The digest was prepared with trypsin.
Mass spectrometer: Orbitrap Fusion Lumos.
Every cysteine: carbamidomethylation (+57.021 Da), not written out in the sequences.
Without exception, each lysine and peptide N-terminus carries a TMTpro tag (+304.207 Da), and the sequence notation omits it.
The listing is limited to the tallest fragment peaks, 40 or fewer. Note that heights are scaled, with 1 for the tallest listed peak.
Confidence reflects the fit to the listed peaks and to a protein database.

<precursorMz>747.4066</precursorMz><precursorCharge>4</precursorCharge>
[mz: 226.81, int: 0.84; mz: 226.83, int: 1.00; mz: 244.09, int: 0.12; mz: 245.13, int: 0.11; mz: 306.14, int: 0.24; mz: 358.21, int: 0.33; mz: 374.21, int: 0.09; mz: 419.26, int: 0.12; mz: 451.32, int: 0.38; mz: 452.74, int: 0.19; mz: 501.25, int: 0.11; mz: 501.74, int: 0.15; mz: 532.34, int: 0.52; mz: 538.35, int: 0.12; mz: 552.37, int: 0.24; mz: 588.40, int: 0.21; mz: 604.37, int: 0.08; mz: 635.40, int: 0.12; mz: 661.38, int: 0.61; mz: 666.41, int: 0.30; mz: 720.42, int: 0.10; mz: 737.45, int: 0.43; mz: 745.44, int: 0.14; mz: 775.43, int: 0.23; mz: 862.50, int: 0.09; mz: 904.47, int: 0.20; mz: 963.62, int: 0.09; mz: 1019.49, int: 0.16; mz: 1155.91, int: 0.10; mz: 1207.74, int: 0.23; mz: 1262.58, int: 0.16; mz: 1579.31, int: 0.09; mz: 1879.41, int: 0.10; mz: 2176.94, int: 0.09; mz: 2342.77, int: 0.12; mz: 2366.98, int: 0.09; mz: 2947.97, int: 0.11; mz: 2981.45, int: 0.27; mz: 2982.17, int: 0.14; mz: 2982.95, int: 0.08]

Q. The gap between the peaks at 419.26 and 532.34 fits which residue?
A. Observed difference: 113.08. Matching residue: leucine or isoleucine (L/I). Residue mass: 113.08.

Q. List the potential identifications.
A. GGLENEDADGVYAALPFLIANTK
Posterior probability: 0.99

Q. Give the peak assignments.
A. {"internal EN": 244.09, "internal PF": 245.13, "internal YAA": 306.14, "internal LPF": 358.21, "b2": 419.26, "y1": 451.32, "b3": 532.34, "y2": 552.37, "y8++": 604.37, "b4": 661.38, "y3": 666.41, "y4-NH3": 720.42, "y4": 737.45, "b5": 775.43, "b6": 904.47, "y6": 963.62, "b7": 1019.49, "y8": 1207.74, "b10": 1262.58}

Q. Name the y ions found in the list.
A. y1, y2, y3, y4, y6 and y8.

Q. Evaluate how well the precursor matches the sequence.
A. The computed m/z is 747.4059; the error is therefore +1.0 ppm.

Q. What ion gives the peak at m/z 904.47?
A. The ion observed at m/z 904.47 is b6. It represents the first 6 residues (GGLENE), charge 1+.